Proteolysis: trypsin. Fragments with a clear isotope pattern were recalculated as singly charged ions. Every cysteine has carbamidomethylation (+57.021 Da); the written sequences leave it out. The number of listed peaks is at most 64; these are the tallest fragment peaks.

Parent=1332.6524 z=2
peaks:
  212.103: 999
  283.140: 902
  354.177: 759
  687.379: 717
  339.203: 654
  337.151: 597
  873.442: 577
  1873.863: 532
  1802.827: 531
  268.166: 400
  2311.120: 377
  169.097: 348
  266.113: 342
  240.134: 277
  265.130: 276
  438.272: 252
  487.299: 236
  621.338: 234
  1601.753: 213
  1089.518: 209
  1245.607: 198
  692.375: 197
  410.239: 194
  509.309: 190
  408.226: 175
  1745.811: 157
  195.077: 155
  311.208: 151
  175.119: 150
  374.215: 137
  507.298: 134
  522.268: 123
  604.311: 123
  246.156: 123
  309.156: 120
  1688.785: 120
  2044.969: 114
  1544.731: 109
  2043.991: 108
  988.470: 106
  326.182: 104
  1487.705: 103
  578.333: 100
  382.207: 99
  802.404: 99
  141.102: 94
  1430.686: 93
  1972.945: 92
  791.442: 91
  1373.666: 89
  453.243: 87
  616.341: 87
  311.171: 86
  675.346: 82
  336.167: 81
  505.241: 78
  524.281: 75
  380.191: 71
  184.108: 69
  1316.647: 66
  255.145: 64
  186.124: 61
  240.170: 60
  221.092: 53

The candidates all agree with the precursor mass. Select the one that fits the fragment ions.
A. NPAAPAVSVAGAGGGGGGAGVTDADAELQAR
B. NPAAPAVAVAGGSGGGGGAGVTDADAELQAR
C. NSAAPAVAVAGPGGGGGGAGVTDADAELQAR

Option B: NPAAPAVAVAGGSGGGGGAGVTDADAELQAR.

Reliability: 99%
Labelled peaks:
175.12 → y1
246.16 → y2
374.22 → y3
487.30 → y4
616.34 → y5
687.38 → y6
802.40 → y7
873.44 → y8
988.47 → y9
1089.52 → y10
1245.61 → y12
1316.65 → y13
1373.67 → y14
1430.69 → y15
1487.71 → y16
1544.73 → y17
1601.75 → y18
1688.79 → y19
1745.81 → y20
1802.83 → y21
1873.86 → y22
1972.95 → y23
2311.12 → y27
212.10 → b2
283.14 → b3
354.18 → b4
522.27 → b6
621.34 → b7
692.38 → b8
791.44 → b9
195.08 → b2-NH3
265.13 → b3-H2O
266.11 → b3-NH3
336.17 → b4-H2O
337.15 → b4-NH3
505.24 → b6-NH3
604.31 → b7-NH3
675.35 → b8-NH3
184.11 → a2
255.15 → a3
326.18 → a4
141.10 → int. PA-CO
169.10 → int. PA
240.13 → int. PAA
268.17 → int. PAV
311.17 → int. AAPA
339.20 → int. APAV
408.23 → int. PAAPA
438.27 → int. PAVAV
509.31 → int. PAVAVA